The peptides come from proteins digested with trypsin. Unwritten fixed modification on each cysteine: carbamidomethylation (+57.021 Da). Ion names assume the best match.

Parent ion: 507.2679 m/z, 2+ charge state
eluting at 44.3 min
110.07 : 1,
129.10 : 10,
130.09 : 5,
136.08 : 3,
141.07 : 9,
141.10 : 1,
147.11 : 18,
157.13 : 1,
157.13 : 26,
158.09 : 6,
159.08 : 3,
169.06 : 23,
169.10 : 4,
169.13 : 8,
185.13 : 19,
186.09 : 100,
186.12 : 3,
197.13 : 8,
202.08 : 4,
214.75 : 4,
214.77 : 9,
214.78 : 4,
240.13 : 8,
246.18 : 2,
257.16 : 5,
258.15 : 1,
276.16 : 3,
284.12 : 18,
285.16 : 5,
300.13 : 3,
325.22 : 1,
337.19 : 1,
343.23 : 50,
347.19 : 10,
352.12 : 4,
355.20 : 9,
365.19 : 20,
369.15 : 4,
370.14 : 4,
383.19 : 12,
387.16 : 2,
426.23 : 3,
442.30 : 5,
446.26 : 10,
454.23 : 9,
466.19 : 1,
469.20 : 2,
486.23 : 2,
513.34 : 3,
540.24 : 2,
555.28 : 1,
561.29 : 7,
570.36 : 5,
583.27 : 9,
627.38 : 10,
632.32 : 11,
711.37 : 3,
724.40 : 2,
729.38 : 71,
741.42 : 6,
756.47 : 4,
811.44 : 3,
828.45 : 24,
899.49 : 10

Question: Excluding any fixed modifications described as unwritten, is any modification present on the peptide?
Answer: None to report.

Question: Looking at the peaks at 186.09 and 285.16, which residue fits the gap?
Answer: That is a gap of 99.07, so it matches valine (V) (residue mass 99.07).

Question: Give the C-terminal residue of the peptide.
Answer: Lysine, written K.

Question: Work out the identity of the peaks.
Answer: 129.10 -> y(1)-H2O; 130.09 -> y(1)-NH3; 141.10 -> int(PA-CO); 147.11 -> y(1); 158.09 -> a(2); 169.06 -> b(2)-NH3; 169.10 -> int(PA); 169.13 -> int(VP-CO); 186.09 -> b(2); 197.13 -> int(VP); 257.16 -> a(3); 258.15 -> y(2)-H2O; 276.16 -> y(2); 284.12 -> int(PAD); 285.16 -> b(3); 347.19 -> y(3); 365.19 -> y(7)^2; 383.19 -> int(VPAD); 446.26 -> y(4); 454.23 -> int(PADVA); 561.29 -> y(5); 583.27 -> int(PADVAE); 632.32 -> y(6); 711.37 -> y(7)-H2O; 729.38 -> y(7)

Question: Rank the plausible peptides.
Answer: ANVPADVAEK
Confidence: 99%

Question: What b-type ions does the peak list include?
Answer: b2 and b3.

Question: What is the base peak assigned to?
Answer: The identity of the m/z 186.09 peak is b(2): the first 2 residues (AN), charge 1+.

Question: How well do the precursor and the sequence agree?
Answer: Expected m/z 507.2667; deviation +2.3 ppm.